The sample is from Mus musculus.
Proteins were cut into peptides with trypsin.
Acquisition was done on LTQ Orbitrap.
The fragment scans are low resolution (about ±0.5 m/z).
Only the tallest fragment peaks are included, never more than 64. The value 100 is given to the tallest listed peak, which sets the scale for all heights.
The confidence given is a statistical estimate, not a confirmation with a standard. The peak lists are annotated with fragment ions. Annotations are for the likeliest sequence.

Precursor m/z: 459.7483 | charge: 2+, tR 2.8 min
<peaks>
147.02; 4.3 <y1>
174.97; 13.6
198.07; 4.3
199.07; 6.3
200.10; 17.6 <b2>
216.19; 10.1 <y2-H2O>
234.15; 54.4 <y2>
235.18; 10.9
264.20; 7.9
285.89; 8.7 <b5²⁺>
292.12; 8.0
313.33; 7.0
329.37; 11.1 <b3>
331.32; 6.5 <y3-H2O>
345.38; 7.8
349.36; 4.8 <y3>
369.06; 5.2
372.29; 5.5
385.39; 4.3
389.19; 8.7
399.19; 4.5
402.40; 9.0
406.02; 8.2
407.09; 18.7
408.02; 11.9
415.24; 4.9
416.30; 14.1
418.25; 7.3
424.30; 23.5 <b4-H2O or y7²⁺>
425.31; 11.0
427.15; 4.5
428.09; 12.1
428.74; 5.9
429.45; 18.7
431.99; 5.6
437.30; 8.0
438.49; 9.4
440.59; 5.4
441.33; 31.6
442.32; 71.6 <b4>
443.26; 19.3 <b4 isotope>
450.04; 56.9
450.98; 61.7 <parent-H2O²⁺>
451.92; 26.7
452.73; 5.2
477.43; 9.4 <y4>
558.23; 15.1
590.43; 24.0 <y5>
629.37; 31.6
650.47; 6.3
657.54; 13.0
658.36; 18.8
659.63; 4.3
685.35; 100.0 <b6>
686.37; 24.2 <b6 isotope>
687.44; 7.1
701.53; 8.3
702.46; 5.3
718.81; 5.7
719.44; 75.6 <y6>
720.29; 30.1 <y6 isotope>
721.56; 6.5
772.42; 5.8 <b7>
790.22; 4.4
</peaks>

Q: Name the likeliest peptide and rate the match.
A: AKELQDSK
Est. probability: 99%
Competing matches: none close

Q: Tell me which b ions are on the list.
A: b2, b3, b4, b5, b6 and b7.

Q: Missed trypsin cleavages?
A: Cleavage was missed after K2, for a total of 1.

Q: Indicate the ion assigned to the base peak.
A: The annotation at m/z 685.35 is b6, which stands for the first 6 residues (AKELQD), charge 1+.

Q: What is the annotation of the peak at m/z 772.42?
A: Ion b7 is the peak at m/z 772.42: the first 7 residues (AKELQDS), charge 1+.